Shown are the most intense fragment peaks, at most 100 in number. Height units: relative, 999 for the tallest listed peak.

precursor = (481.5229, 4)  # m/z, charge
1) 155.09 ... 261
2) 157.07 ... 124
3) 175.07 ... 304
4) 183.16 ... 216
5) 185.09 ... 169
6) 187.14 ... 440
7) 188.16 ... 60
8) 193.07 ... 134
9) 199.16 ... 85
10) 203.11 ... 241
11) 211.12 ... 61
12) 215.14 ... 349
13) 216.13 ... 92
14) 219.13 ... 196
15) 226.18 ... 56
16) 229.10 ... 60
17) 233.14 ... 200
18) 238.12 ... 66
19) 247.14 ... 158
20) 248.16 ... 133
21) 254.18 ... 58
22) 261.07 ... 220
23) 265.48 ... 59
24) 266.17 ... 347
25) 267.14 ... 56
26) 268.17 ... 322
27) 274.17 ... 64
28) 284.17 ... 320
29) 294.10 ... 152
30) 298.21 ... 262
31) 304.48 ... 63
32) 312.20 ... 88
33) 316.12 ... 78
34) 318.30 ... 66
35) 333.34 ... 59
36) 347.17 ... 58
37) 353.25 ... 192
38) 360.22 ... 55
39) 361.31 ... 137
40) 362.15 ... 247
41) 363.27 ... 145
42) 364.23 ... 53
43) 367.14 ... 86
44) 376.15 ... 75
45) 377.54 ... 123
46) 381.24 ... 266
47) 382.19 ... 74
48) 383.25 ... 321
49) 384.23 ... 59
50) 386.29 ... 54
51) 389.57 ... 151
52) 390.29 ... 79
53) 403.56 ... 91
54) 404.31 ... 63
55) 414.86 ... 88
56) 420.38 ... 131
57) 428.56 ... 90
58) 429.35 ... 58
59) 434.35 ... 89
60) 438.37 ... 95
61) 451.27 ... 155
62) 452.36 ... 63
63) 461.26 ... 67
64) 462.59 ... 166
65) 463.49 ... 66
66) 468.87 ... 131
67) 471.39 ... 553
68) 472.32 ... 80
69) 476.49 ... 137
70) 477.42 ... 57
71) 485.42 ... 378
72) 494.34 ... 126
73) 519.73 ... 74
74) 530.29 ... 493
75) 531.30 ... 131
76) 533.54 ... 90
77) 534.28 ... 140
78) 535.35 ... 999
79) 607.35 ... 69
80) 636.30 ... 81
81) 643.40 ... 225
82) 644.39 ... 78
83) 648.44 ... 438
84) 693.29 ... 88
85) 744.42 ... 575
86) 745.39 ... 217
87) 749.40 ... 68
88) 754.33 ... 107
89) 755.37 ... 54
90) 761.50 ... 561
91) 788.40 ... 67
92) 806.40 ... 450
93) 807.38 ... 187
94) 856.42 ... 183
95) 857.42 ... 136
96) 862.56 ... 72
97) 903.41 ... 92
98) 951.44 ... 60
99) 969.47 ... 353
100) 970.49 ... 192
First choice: K(+8.01)HSQFIGYPITLFVEK(+8.01) 0.99
Mods: a heavy SILAC label on K1 and a heavy SILAC label on K16 | Calculated monoisotopic mass: 1922.0637 Da | Precursor mass error: -0.6 ppm | Backbone bonds with an ion: 13 of 15 | Neutral mass: 1922.062 Da
Ions assigned: 155.09 y(1)+ | 274.17 b(2)+ | 284.17 y(2)+ | 361.31 b(3)+ | 383.25 y(3)+ | 384.23 y(3)+ 13C | 461.26 a(4)+ | 485.42 b(8)++ | 530.29 y(4)+ | 531.30 y(4)+ 13C | 534.28 b(9)++ | 636.30 b(5)+ | 643.40 y(5)+ | 744.42 y(6)+ | 745.39 y(6)+ 13C | 749.40 b(6)+ | 788.40 b(7)-H2O+ | 806.40 b(7)+ | 807.38 b(7)+ 13C | 951.44 b(8)-H2O+ | 969.47 b(8)+ | 970.49 b(8)+ 13C

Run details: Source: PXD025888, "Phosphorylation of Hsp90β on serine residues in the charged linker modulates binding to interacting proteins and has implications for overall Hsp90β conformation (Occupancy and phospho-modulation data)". This sample is of Homo sapiens origin. The measurements were made on Orbitrap Fusion. Expect fragment mass errors of up to 0.5 m/z.